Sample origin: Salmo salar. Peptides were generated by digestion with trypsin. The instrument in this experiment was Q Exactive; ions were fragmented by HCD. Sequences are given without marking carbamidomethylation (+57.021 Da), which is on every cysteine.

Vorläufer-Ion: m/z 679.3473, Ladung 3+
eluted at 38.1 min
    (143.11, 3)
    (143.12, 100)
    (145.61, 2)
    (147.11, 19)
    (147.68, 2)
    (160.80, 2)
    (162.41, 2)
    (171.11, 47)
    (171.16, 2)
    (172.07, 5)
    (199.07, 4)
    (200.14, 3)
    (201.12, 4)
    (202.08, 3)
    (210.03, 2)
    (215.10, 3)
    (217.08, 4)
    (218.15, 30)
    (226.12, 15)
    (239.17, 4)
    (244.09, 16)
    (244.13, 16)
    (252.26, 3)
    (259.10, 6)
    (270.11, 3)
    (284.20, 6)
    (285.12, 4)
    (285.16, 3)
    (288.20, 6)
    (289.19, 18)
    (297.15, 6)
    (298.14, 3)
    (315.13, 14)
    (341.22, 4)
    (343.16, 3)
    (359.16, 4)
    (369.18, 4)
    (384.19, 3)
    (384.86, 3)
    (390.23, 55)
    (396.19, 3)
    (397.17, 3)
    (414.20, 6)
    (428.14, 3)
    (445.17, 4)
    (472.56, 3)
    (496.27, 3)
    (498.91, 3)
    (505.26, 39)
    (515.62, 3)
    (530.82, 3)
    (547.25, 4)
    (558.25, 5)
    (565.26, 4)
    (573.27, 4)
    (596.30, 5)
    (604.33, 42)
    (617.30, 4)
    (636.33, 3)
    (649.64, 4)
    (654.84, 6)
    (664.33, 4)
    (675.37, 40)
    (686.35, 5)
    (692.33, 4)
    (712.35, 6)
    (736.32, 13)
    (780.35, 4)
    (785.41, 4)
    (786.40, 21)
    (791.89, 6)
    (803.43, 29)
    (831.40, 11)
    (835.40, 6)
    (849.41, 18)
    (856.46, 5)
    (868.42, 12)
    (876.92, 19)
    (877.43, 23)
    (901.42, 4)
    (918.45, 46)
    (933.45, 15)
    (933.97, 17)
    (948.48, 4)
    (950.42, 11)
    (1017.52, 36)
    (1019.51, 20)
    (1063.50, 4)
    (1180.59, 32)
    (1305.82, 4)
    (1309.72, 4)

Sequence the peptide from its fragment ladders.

Charge 3+ and m/z 679.3473 put the neutral mass of the precursor at 2035.020 Da.

y-ion series, C-terminus onward, starting at 19.018 (water plus a proton):
y1 147.11: +128.09 = K
y2 218.15: +71.04 = A
y3 289.19: +71.04 = A
y4 390.23: +101.04 = T
y5 505.26: +115.03 = D
y6 604.33: +99.07 = V
y7 675.37: +71.04 = A
y8 803.43: +128.06 = Q
y9 918.45: +115.02 = D
y10 1017.52: +99.07 = V
y11 1180.59: +163.07 = Y
Delta (MH+ - last y): 855.44 = an unassigned stretch

The b series is read from the N-terminus and starts from a proton (1.007):
b2 171.11: +170.10 = perhaps A + V, or G + L/I (order unknown)
b3 284.20: +113.09 = L/I
b4 341.22: +57.02 = G
b(n) 856.46: +515.24 = an unassigned stretch
b(n) 1019.51: +163.05 = Y

Combined: [170.10 Da]LG[515.24 Da]YVDQAVDTAAK. These steps give only the mass of each gap. L stands for leucine or isoleucine, which have the same mass.

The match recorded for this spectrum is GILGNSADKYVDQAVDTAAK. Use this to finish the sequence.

The gap of 170.10 is GI, calculated 170.106.
The gap of 515.24 is NSADK, calculated 515.234.
Peptide mass: 2035.022 Da (calculated).

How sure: confident, 99%
Annotation: 147.11 y1 | 218.15 y2 | 289.19 y3 | 390.23 y4 | 505.26 y5 | 604.33 y6 | 675.37 y7 | 803.43 y8 | 918.45 y9 | 1017.52 y10 | 1180.59 y11 | 654.84 y12++ | 712.35 y13++ | 876.92 y17++ | 933.45 y18++ | 171.11 b2 | 284.20 b3 | 341.22 b4 | 856.46 b9 | 1019.51 b10 | 617.30 b12++ | 200.14 y2-H2O | 201.12 y2-NH3 | 244.13 y5-H2O++ | 785.41 y8-H2O | 786.40 y8-NH3 | 901.42 y9-NH3 | 868.42 y17-NH3++ | 596.30 b7-NH3 | 143.12 a2 | 172.07 int. GN | 199.07 int. DT-H2O | 202.08 int. NS | 215.10 int. VD | 217.08 int. DT | 244.09 int. DQ | 259.10 int. GNS | 315.13 int. DQA | 343.16 int. VDQ | 359.16 int. DTAA | 414.20 int. VDQA | 877.43 y17++ 13C